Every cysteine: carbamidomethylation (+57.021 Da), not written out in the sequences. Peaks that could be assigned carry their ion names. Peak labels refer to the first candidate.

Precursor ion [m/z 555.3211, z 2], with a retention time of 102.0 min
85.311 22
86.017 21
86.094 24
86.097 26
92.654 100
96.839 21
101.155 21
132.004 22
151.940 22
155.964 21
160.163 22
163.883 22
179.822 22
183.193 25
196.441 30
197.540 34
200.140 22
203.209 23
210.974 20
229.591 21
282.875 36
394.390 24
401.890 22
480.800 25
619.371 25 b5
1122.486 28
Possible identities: {"VPFFKKDTK": "60%"}

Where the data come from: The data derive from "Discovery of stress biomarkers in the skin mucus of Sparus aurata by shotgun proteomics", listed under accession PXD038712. Sample: Sparus aurata. The sample: material: skin mucus; treatment: hypoxia. Protease used: trypsin. Tandem mass spectra were obtained on Q Exactive.